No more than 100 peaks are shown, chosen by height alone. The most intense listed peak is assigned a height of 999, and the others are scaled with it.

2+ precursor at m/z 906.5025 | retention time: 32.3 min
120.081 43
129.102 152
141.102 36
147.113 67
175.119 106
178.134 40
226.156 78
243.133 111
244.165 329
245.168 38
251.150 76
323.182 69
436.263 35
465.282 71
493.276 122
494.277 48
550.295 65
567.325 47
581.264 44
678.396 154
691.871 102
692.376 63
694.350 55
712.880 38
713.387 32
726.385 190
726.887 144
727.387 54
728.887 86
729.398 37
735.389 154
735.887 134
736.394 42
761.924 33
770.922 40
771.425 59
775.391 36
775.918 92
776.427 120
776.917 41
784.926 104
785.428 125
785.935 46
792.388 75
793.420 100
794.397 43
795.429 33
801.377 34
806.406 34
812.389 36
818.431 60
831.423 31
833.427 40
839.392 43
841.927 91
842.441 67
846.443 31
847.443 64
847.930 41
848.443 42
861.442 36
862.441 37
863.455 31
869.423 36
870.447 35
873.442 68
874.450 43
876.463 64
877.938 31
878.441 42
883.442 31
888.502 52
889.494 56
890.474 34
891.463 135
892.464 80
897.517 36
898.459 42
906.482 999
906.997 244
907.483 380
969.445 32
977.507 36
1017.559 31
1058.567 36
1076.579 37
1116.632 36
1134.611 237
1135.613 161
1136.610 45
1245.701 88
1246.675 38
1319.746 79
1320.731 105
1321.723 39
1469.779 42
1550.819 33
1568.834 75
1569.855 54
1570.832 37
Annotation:
| m/z | ion |
|---|---|
| 147.113 | y1 |
| 244.165 | y2 |
| 567.325 | y5 |
| 795.429 | y7 |
| 1134.611 | y10 |
| 1319.746 | y12 |
| 728.887 | y13++ |
| 785.428 | y14++ |
| 243.133 | b2 |
| 493.276 | b4 |
| 550.295 | b5 |
| 678.396 | b6 |
| 888.502 | b8 |
| 1017.559 | b9 |
| 1116.632 | b10 |
| 1245.701 | b11 |
| 691.871 | b12++ |
| 1469.779 | b13 |
| 735.389 | b13++ |
| 1568.834 | b14 |
| 784.926 | b14++ |
| 833.427 | b15++ |
| 129.102 | y1-H2O |
| 226.156 | y2-H2O |
| 436.263 | b8-NH3++ |
| 726.385 | b13-H2O++ |
| 1550.819 | b14-H2O |
| 775.918 | b14-H2O++ |
| 776.427 | b14-NH3++ |
| 465.282 | a4 |
| 897.517 | precursor-H2O++ |
| 251.150 | int. LH |
| 323.182 | int. HGK |
| 245.168 | y2 M+1 |
| 494.277 | b4 M+1 |
| 692.376 | b12++ M+1 |
| 726.887 | b13-H2O++ M+1 |
| 727.387 | b13-H2O++ M+2 |
| 729.398 | y13++ M+1 |
| 735.887 | b13++ M+1 |
| 736.394 | b13++ M+2 |
| 776.917 | b14-NH3++ M+1 |
| 785.935 | y14++ M+1 |
| 889.494 | b8 M+1 |
| 1135.613 | y10 M+1 |
| 1136.610 | y10 M+2 |
| 1320.731 | y12 M+1 |
| 1321.723 | y12 M+2 |
| 1569.855 | b14 M+1 |
| 1570.832 | b14 M+2 |
Interpretation: IELHGKPIEVEHSVPK
Assignment confidence: almost certain, 99%
PTMs: none | Elemental formula: C82H134N22O24 | Monoisotopic mass: 1810.9941 Da | Precursor mass error: -2.0 ppm | Share of listed intensity explained: 52% | Bond coverage: 13 of 15 | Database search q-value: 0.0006 | Source protein: Insulin-like growth factor 2 mRNA-binding protein 3 (IGF2BP3, O00425) | Species: Homo sapiens | Neutral mass: 1810.990 Da

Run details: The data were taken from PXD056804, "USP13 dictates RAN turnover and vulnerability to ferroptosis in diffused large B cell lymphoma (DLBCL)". The sample was taken from Homo sapiens. Proteolysis was carried out with trypsin. Instrument: Q Exactive, HCD.